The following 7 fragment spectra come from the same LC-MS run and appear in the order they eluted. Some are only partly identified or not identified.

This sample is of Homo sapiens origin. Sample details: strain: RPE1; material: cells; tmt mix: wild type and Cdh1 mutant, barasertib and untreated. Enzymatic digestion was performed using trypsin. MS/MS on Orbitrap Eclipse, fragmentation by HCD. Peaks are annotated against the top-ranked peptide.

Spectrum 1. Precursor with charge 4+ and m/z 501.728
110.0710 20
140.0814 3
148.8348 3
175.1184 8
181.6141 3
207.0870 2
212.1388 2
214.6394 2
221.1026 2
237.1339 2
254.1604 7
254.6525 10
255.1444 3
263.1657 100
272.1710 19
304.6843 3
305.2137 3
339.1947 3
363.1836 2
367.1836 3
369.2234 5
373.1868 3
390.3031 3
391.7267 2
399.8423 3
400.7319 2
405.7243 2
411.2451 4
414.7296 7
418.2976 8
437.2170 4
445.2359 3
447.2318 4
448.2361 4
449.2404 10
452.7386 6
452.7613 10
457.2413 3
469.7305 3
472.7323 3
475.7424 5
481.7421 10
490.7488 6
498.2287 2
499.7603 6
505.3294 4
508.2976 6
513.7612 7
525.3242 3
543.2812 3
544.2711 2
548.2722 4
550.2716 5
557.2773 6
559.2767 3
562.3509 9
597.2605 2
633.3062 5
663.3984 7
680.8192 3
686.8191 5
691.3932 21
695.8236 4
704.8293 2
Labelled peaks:
175.1184 y1 +R
272.1710 y2 +P
214.6394 y3++ +R
525.3242 y4 +P
263.1657 y4++
418.2976 b1 +[+304.2071]-L
505.3294 b2 +S
562.3509 b3 +G
691.3932 b4 +E
414.7296 b5++ +H
498.2287 b6++ +S[+79.9663]
254.1604 y2-H2O
255.1444 y2-NH3
411.2451 y3-NH3
508.2976 y4-NH3
254.6525 y4-NH3++
304.6843 y5-H3PO4++
405.7243 b5-H2O++
449.2404 b6-H3PO4++
513.7612 b7-H3PO4++
557.2773 b8-H3PO4++
597.2605 b8-H2O++
390.3031 a1
663.3984 a4
110.0710 immonium H
305.2137 cleaved tag
Peptide: [+304.2071]-LSGEHS[+79.9663]ESST[+79.9663]PRPR 0.90
Share of listed intensity explained: 66%

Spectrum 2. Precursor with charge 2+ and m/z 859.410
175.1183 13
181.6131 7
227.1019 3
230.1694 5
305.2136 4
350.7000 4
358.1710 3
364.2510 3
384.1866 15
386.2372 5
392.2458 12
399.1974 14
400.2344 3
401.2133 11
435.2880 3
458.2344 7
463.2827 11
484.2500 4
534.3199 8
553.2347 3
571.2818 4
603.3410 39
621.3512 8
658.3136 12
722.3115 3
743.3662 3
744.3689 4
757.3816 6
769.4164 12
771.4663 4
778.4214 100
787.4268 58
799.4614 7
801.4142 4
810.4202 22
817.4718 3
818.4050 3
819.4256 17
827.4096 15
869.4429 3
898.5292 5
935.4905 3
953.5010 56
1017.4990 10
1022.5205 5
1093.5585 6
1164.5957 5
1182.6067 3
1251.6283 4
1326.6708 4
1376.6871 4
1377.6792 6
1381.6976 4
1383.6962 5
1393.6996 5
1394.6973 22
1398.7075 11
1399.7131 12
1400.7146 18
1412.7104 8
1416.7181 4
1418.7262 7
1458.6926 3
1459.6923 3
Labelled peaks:
175.1183 y1 +R
401.2133 y3 +PE
722.3115 y6 +SSM[+15.9949]
1017.4990 y9 +PVV
392.2458 b1 +[+304.2071]-S
463.2827 b2 +A
534.3199 b3 +A
384.1866 y3-NH3
484.2500 y4-CH4SO
571.2818 y5-CH4SO
658.3136 y6-CH4SO
757.3816 y7-CH4SO
953.5010 y9-CH4SO
603.3410 b4-H3PO4
799.4614 b6-H3PO4
898.5292 b7-H3PO4
364.2510 a1
435.2880 a2
810.4202 precursor-H3PO4++
827.4096 precursor-CH4SO++
305.2136 cleaved tag
Peptide: [+304.2071]-SAAS[+79.9663]PVVSSM[+15.9949]PER 0.99
Share of listed intensity explained: 39% | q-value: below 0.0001

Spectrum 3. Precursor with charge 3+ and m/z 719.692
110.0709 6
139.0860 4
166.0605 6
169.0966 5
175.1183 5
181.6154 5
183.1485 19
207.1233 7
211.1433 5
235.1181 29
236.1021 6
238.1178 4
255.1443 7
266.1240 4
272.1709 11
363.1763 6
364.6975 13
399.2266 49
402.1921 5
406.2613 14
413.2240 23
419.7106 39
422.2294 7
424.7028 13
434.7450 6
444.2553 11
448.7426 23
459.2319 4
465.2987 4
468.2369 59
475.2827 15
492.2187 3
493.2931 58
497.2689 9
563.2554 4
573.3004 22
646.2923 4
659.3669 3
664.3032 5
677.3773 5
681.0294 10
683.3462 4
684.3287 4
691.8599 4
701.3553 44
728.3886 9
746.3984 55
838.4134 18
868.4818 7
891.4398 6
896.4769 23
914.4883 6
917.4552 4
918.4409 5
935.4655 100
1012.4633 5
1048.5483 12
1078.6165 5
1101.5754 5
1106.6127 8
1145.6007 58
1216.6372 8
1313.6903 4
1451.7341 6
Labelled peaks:
175.1183 y1 +R
272.1709 y2 +P
444.2553 y4 +AT
573.3004 y5 +E
701.3553 y6 +Q
838.4134 y7 +H
419.7106 y7++
935.4655 y8 +P
468.2369 y8++
1048.5483 y9 +L
1145.6007 y10 +P
1216.6372 y11 +A
1313.6903 y12 +P
406.2613 b1 +[+304.2071]-T
493.2931 b2 +S
677.3773 b4 +PS
1012.4633 b7 +S[+79.9663]PA
255.1443 y2-NH3
683.3462 y6-H2O
684.3287 y6-NH3
917.4552 y8-H2O
918.4409 y8-NH3
459.2319 y8-H2O++
691.8599 y13-H3PO4++
475.2827 b2-H2O
659.3669 b4-H2O
746.3984 b5-H3PO4
914.4883 b7-H3PO4
465.2987 a2
169.0966 int(PA)
183.1485 int(PL-CO)
207.1233 int(PH-CO)
211.1433 int(PL)
235.1181 int(PH)
266.1240 int(HQ)
363.1763 int(PHQ)
492.2187 int(PHQE)
563.2554 int(PHQEA)
664.3032 int(PHQEAT)
110.0709 immonium H
Peptide: [+304.2071]-TSPSS[+79.9663]PAPLPHQEATPR 0.99
Share of listed intensity explained: 73% | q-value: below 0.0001

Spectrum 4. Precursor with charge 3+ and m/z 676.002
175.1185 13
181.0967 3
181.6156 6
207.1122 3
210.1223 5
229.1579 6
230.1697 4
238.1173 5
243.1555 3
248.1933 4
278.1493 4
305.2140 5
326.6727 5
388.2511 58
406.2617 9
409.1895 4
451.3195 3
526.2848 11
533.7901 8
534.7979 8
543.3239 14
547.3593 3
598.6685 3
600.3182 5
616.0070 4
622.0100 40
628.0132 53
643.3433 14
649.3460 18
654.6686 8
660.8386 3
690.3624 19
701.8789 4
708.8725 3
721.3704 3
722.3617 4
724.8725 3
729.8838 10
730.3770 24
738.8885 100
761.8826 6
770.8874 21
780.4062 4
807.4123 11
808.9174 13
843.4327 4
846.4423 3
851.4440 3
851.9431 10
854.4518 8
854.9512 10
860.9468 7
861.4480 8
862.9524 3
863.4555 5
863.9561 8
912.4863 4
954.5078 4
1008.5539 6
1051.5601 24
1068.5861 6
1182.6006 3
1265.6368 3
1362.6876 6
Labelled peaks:
175.1185 y1 +R
543.3239 y5
1068.5861 y10
534.7979 y10++
600.3182 y11++ +M
722.3617 y13++ +PM[+15.9949]
770.8874 y14++ +P
954.5078 y9-NH3
1051.5601 y10-NH3
526.2848 y10-NH3++
1182.6006 y11-NH3
690.3624 y13-CH4SO++
738.8885 y14-CH4SO++
761.8826 y14-H2O++
643.3433 precursor-H3PO4+++
654.6686 precursor-CH4SO+++
305.2140 cleaved tag
Peptide: [+304.2071]-T[+79.9663]PPM[+15.9949]MPGSQRPLSAR 0.90
Share of listed intensity explained: 39% | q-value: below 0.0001

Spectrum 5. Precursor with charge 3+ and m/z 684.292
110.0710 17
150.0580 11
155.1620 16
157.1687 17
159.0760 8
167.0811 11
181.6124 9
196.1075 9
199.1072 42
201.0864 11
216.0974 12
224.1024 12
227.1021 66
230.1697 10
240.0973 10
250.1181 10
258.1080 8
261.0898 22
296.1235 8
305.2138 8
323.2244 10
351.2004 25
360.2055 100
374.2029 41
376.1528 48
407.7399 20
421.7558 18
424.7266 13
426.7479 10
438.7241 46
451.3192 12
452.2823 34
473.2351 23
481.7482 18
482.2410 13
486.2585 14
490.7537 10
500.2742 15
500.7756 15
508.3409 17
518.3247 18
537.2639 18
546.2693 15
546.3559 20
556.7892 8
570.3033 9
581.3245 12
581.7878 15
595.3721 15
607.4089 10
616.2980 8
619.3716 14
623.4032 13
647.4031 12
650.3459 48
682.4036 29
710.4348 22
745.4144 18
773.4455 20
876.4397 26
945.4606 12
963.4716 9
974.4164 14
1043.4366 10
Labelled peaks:
150.0580 y1 +M
376.1528 y3 +PE
452.2823 b1 +[+304.2071]-F
581.3245 b2 +E
974.4164 b5 +S[+79.9663]PE
261.0898 y2-H2O
650.3459 b3-H3PO4
876.4397 b5-H3PO4
963.4716 b6-H3PO4
1043.4366 b6-H2O
305.2138 cleaved tag
Peptide: [+304.2071]-FES[+79.9663]PESQASAEQPEM 0.99
Share of listed intensity explained: 20% | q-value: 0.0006

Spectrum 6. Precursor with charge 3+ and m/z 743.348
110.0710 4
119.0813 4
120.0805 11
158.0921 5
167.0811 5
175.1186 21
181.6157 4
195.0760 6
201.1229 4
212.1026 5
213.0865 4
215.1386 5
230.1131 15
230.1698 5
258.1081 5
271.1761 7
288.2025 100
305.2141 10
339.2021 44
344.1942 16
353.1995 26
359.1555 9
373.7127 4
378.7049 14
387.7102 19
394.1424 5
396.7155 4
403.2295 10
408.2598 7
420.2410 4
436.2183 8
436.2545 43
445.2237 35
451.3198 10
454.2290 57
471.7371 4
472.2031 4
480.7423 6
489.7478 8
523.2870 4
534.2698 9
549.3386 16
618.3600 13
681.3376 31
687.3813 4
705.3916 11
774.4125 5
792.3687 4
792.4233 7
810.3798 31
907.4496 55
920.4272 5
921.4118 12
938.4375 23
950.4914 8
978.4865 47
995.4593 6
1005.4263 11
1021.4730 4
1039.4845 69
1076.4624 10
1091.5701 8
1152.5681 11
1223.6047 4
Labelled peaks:
175.1186 y1 +R
288.2025 y2 +L
403.2295 y3 +D
534.2698 y4 +M
681.3376 y5 +F
810.3798 y6 +E
938.4375 y7 +Q
1039.4845 y8 +T
1152.5681 y9 +I
1223.6047 y10 +A
436.2545 b1 +[+304.2071]-M
549.3386 b2 +L
1005.4263 b6
1076.4624 b7 +A
158.0921 y1-NH3
271.1761 y2-NH3
792.3687 y6-H2O
920.4272 y7-H2O
921.4118 y7-NH3
1021.4730 y8-H2O
618.3600 b3-H3PO4
705.3916 b4-H3PO4
792.4233 b5-H3PO4
907.4496 b6-H3PO4
978.4865 b7-H3PO4
1091.5701 b8-H3PO4
408.2598 a1
212.1026 int(TQ-H2O)
215.1386 int(IT)
230.1131 int(TQ)
258.1081 int(QE)
359.1555 int(TQE)
394.1424 int(FMD)
120.0805 immonium F
305.2141 cleaved tag
Peptide: [+304.2071]-MLS[+79.9663]SSDAITQEFMDLR 0.75; alternatively [+304.2071]-MLSS[+79.9663]SDAITQEFMDLR 0.20

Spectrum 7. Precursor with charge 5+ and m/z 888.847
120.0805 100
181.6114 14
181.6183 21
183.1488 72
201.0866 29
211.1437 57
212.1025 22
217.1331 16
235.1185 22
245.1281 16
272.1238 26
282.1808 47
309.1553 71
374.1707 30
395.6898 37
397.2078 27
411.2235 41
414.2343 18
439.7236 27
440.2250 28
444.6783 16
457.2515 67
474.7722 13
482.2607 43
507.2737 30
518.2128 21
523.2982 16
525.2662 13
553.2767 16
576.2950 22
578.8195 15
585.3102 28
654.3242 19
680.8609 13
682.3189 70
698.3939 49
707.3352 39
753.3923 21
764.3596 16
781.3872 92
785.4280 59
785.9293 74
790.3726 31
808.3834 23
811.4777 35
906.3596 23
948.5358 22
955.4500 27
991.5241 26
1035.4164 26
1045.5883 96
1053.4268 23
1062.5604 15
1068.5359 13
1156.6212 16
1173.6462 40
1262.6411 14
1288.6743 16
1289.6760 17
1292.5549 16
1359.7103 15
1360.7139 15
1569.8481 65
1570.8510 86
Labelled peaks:
457.2515 y4
585.3102 y5 +Q
698.3939 y6 +L
811.4777 y7 +L
948.5358 y8 +H
474.7722 y8++
1045.5883 y9 +P
523.2982 y9++
1173.6462 y10 +Q
1288.6743 y11 +D
1359.7103 y12 +A
1569.8481 y14 +PL
785.4280 y14++
507.2737 b2 +[+304.2071]-SD
906.3596 b5 +S[+79.9663]MT
1053.4268 b6 +F
440.2250 y4-NH3
1156.6212 y10-NH3
578.8195 y10-NH3++
576.2950 b3-H3PO4
707.3352 b4-H3PO4
808.3834 b5-H3PO4
955.4500 b6-H3PO4
1035.4164 b6-H2O
1068.5359 b7-H3PO4
183.1488 int(IP-CO)
201.0866 int(AE)
211.1437 int(IP)
212.1025 int(PN)
217.1331 int(PF-CO)
235.1185 int(PH)
245.1281 int(PF)
272.1238 int(AEA)
282.1808 int(PLA)
309.1553 int(PPN)
374.1707 int(PFE)
397.2078 int(PLAD)
411.2235 int(PLAE)
482.2607 int(PLAEA)
525.2662 int(PLADQ)
553.2767 int(PPNPF)
682.3189 int(PPNPFE)
120.0805 immonium F
785.9293 y14++ 13C
1289.6760 y11 13C
1360.7139 y12 13C
1570.8510 y14 13C
Peptide: [+304.2071]-SDS[+79.9663]MTFLGC[+57.0215]IPPNPFEVPLAEAIPLADQPHLLQPNAR 0.90
Share of listed intensity explained: 80% | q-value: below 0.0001